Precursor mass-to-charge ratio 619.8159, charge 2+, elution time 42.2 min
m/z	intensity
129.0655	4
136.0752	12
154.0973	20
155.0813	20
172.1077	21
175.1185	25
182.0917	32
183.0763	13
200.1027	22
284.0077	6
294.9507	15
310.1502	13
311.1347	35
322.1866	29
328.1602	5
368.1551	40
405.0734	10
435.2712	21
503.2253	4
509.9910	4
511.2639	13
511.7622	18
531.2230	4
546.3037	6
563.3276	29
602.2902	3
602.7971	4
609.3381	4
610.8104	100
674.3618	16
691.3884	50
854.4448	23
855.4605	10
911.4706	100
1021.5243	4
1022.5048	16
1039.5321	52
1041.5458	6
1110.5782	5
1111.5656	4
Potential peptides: {"QAQGYQQLFR": "secure"}
Theoretical neutral mass: 1237.6204 Da; Matched intensity: 84%; Backbone bonds with an ion: 9 of 9; Protein: Glycine dehydrogenase (decarboxylating), mitochondrial (GLDC, P23378); Species: Homo sapiens; Neutral mass: 1237.617 Da; Stretches of unproven order: none
Peak annotations: 136.0752: immonium Y; 172.1077: a2; 175.1185: y1; 182.0917: b2-H2O; 183.0763: b2-NH3; 200.1027: b2; 310.1502: b3-H2O; 311.1347: b3-NH3; 322.1866: y2; 328.1602: b3; 368.1551: b4-NH3; 435.2712: y3; 511.7622: y8-NH3++; 531.2230: b5-NH3; 546.3037: y4-NH3; 563.3276: y4; 610.8104: prec-H2O++; 674.3618: y5-NH3; 691.3884: y5; 854.4448: y6; 911.4706: y7; 1022.5048: y8-NH3; 1039.5321: y8; 1110.5782: y9

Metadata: This sample is of Homo sapiens origin. Peptides were fragmented with HCD.